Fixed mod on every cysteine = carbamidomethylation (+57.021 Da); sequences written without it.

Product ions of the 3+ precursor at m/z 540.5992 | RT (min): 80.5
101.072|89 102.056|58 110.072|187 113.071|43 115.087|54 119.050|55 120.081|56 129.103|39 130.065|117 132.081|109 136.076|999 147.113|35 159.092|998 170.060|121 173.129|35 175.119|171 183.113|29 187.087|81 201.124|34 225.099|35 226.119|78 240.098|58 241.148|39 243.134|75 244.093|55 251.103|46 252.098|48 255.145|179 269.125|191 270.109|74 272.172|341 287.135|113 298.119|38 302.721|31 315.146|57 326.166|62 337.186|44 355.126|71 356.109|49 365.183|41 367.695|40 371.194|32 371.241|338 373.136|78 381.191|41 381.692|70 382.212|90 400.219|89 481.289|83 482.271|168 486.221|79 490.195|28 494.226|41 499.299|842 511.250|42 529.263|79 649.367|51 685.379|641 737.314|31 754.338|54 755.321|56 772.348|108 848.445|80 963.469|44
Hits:
1. ER[Deamidated]IEQDYWQVPR - confident
Modified residues: citrullination on R2
Calculated mass: 1618.7740 Da
Precursor mass error: +1.1 ppm
Matched intensity: 77%
Protein match: Guanylate-binding protein 6 (GBP6, Q6ZN66)
Protein positions: 440-451
Protein's organism: Homo sapiens
Stretches of unproven order: E1-R2
What each peak is: 101.072 (imm. Q) | 102.056 (a1+) | 136.076 (imm. Y) | 159.092 (imm. W) | 175.119 (y1+) | 243.134 (int(IE)) | 244.093 (int(QD)) | 255.145 (y2-NH3+) | 269.125 (b2-H2O+) | 270.109 (b2-NH3+) | 272.172 (y2+) | 287.135 (b2+) | 315.146 (int(WQ)) | 355.126 (int(EQD-H2O)) | 371.194 (int(IEQ)) | 371.241 (y3+) | 373.136 (int(EQD)) | 382.212 (b3-H2O+) | 400.219 (b3+) | 481.289 (y4-H2O+) | 482.271 (y4-NH3+) | 486.221 (int(IEQD)) | 499.299 (y4+) | 511.250 (b4-H2O+) | 529.263 (b4+) | 685.379 (y5+) | 754.338 (b6-H2O+) | 755.321 (b6-NH3+) | 772.348 (b6+) | 848.445 (y6+) | 963.469 (y7+)

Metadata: This one is from Homo sapiens. Recorded for this sample: material: saliva; clinical group: healthy; fraction: 3. Protease used: trypsin. Tandem mass spectra were obtained by HCD.